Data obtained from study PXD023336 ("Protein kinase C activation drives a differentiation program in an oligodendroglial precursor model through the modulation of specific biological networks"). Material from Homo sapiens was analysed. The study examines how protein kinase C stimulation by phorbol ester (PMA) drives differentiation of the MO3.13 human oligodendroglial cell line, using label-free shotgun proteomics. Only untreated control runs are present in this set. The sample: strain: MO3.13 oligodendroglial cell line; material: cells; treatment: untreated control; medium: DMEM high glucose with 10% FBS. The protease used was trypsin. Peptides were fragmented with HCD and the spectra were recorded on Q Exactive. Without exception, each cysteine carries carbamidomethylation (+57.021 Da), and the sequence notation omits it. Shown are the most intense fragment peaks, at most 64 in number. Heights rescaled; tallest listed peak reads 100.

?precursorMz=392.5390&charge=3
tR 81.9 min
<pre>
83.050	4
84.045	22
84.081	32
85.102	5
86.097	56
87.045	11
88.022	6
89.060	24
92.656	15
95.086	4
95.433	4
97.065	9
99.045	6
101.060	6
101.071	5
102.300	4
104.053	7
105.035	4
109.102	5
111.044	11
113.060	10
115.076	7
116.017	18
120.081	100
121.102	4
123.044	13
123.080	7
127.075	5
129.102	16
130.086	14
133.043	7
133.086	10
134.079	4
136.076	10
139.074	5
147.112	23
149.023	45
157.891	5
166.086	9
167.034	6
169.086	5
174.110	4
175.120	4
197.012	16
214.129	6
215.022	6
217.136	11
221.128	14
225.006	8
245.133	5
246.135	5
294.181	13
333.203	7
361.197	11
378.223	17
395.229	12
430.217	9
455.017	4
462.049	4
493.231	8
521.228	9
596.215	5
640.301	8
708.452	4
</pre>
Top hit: RGFCFITFK, 0.99
Mods: only the fixed ones
Monoisotopic mass: 1174.5957 Da
Share of listed intensity explained: 42%
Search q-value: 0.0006
Measured neutral mass: 1174.595 Da
Annotation: 147.112 (y1 +K) | 294.181 (y2 +F) | 395.229 (y3 +T) | 214.129 (b2 +RG) | 361.197 (b3 +F) | 521.228 (b4 +C) | 129.102 (y1-18) | 130.086 (y1-17) | 333.203 (a3) | 493.231 (a4) | 84.081 (immonium K-17) | 86.097 (immonium L/I) | 120.081 (immonium F) | 133.043 (immonium C(cam))